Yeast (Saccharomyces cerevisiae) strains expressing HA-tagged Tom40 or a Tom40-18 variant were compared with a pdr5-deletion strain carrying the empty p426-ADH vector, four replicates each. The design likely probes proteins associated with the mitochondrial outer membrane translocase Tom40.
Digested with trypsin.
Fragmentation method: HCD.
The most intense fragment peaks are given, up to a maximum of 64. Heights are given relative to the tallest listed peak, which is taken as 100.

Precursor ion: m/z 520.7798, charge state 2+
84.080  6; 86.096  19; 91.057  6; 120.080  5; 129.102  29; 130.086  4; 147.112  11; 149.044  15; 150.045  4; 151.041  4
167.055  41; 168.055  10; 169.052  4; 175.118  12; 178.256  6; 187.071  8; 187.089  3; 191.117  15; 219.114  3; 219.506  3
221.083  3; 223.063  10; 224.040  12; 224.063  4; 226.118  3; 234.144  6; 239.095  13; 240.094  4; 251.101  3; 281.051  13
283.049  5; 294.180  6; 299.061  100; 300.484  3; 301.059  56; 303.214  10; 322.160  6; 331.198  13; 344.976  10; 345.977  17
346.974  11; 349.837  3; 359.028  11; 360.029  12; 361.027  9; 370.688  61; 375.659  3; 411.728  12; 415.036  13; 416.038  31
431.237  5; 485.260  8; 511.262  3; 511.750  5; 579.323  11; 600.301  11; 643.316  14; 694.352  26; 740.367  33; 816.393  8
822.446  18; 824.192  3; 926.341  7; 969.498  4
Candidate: AFKDFEKR [probable]
Formula: C48H73N13O13 | Calculated mass: 1039.5451 Da | Error: -0.0 ppm | Explained intensity: 15% | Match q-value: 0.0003 | Order taken from the database: F5-E6
Peak assignments:
ion	m/z
y5	694.352
y6	822.446
a2	191.117
y6^2	411.728
y1	175.118
y4	579.323
y2	303.214
y7^2	485.260
immonium K-NH3	84.080
immonium F	120.080
b2	219.114